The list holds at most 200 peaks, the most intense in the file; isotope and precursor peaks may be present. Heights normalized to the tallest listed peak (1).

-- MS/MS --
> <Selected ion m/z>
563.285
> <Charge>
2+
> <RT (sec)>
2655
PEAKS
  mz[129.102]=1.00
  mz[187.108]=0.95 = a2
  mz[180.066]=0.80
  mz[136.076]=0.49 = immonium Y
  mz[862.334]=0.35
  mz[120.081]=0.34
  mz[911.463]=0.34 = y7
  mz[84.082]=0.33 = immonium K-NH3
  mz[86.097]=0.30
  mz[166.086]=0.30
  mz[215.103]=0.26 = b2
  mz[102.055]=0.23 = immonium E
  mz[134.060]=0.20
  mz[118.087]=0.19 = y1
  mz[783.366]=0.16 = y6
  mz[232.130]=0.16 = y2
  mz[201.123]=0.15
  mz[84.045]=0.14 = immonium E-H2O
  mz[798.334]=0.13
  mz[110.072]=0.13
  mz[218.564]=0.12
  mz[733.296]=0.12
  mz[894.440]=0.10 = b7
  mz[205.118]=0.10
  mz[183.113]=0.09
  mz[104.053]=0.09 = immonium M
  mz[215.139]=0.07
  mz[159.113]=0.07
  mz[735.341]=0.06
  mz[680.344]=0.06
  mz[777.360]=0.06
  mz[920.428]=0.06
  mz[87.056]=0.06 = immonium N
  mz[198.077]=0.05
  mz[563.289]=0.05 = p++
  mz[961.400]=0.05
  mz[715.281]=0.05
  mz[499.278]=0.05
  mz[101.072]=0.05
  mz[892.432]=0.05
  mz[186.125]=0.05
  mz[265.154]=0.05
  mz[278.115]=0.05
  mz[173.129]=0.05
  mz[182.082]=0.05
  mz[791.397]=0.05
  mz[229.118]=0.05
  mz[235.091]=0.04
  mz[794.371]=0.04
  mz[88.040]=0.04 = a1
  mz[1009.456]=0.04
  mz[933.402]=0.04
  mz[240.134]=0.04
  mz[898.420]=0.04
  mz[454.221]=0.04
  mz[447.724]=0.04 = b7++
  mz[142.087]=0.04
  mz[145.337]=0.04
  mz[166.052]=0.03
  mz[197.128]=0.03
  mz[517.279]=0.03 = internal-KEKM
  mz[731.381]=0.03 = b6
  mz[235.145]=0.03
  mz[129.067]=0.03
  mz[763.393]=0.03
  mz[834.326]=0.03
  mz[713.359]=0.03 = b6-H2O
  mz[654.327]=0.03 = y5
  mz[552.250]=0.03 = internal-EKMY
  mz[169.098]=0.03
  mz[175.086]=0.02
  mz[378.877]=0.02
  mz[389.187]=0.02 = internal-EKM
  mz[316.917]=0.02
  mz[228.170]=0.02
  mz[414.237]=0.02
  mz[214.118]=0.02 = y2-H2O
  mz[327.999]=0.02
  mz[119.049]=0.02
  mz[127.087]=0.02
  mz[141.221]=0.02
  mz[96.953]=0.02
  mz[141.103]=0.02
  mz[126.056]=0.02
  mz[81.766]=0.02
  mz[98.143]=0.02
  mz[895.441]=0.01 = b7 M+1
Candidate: DVKEKMYNV (confident)
PTMs: none; Formula: C49H80N12O16S; Calculated monoisotopic mass: 1124.5536 Da; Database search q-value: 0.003; Protein match: Nuclear pore complex protein Nup107 (NUP107, P57740); Protein positions: 812-820; Protein's organism: Homo sapiens; Order taken from the database: D1-V2, K5-M6

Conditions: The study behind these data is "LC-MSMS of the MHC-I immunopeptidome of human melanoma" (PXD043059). The origin of the sample is Homo sapiens. Sample details: extract: MHC class I immunoprecipitated peptides. No enzymatic digestion preceded the measurement of these peptides. The mass spectrometer used for acquisition was orbitrap.